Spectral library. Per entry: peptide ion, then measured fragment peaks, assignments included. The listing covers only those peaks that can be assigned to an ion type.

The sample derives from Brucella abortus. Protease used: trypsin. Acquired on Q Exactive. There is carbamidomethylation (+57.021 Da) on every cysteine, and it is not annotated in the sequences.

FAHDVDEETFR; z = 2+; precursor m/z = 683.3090
(120.081 18) <imm F>|(175.120 29) <y1+>|(191.118 5) <a2+>|(324.131 4) <AHD internal>|(334.150 4) <b6-H2O++>|(338.159 9) <b3-H2O+>
(352.161 4) <HDV internal>|(356.171 23) <b3+>|(423.238 9) <y3+>|(467.189 3) <HDVD internal>|(471.199 10) <b4+>|(552.278 9) <y4+>
(565.242 3) <y9-H2O++>|(570.267 3) <b5+>|(574.255 88) <y9++>|(609.772 14) <y10++>|(681.324 24) <y5+>|(796.349 41) <y6+>
(895.420 53) <y7+>|(1010.445 100) <y8+>|(1147.512 18) <y9+>
Estimated probability: 99%

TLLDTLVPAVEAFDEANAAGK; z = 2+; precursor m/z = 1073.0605
(215.140 14) <b2+>|(312.155 6) <LDT-H2O internal>|(330.167 8) <LDT internal>|(425.235 4) <b4-H2O+>|(443.247 14) <b4+>|(526.289 14) <b5-H2O+>
(544.299 4) <b5+>|(639.372 8) <b6-H2O+>|(657.377 12) <b6+>|(738.446 4) <b7-H2O+>|(775.355 4) <y8+>|(922.427 5) <y9+>
(993.465 6) <y10+>|(1122.513 13) <y11+>|(1372.652 5) <y14-NH3+>|(1389.669 100) <y14+>|(1488.734 14) <y15+>|(2044.031 5) <y20+>
Estimated probability: 95%

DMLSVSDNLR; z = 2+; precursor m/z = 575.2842
(175.119 12) <y1+>|(185.056 12) <SD-H2O internal>|(203.067 9) <SD internal>|(219.080 65) <a2+>|(247.075 50) <b2+>|(360.160 4) <b3+>
(402.247 26) <y3+>|(429.180 9) <b4-H2O+>|(517.277 4) <y4+>|(604.307 49) <y5+>|(703.374 29) <y6+>|(772.404 3) <y7-H2O+>
(790.408 100) <y7+>|(903.491 34) <y8+>
Estimated probability: 99%

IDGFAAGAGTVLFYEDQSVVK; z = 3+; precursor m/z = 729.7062
(120.081 100) <imm F>|(129.103 6) <y1-H2O+>|(130.087 5) <y1-NH3+>|(136.076 53) <imm Y>|(147.114 17) <y1+>|(201.124 11) <a2+>
(205.098 4) <GF internal>|(229.119 18) <b2+>|(244.095 5) <DQ internal>|(246.182 18) <y2+>|(265.119 5) <YE-CO internal>|(276.136 6) <GFA internal>
(283.142 21) <FY-CO internal>|(286.140 10) <b3+>|(293.114 12) <YE internal>|(311.139 4) <FY internal>|(320.124 6) <DGF internal>|(345.253 7) <y3+>
(391.161 12) <DGFA internal>|(408.142 5) <YED internal>|(432.283 17) <y4+>|(475.235 5) <y8-H2O++>|(543.315 11) <y5-NH3+>|(560.343 16) <y5+>
(575.284 5) <b6+>|(675.367 41) <y6+>|(703.348 5) <b8+>|(804.411 63) <y7+>|(843.404 30) <b10-H2O+>|(861.415 13) <b10+>
(942.470 22) <b11-H2O+>|(960.478 17) <b11+>|(967.477 93) <y8+>|(1055.555 5) <b12-H2O+>|(1114.547 59) <y9+>|(1227.620 30) <y10+>
Estimated probability: 99%

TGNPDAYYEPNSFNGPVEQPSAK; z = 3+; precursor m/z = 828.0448
(120.081 39) <imm F>|(159.077 9) <b2+>|(218.150 9) <y2+>|(273.121 7) <b3+>|(281.125 9) <PNS-H2O internal>|(284.124 24) <PDA internal>
(299.136 23) <PNS internal>|(327.131 6) <NPD internal>|(384.224 9) <y4-H2O+>|(402.231 100) <y4+>|(428.233 11) <y8++>|(447.186 7) <PDAY internal>
(512.283 7) <y5-H2O+>|(513.269 19) <y5-NH3+>|(530.293 23) <y5+>|(539.214 19) <b6-NH3+>|(556.235 10) <b6+>|(560.248 7) <PNSFN internal>
(610.253 7) <PDAYY internal>|(659.338 34) <y6+>|(702.275 7) <b7-NH3+>|(719.302 20) <b7+>|(727.347 7) <y14-H2O++>|(739.299 11) <PDAYYE internal>
(758.405 19) <y7+>|(855.461 52) <y8+>|(882.360 6) <b8+>|(912.479 50) <y9+>|(994.384 7) <b9-NH3+>|(1011.404 20) <b9+>
(1026.523 52) <y10+>|(1454.682 21) <y14-NH3+>|(1471.702 6) <y14+>
Estimated probability: 99%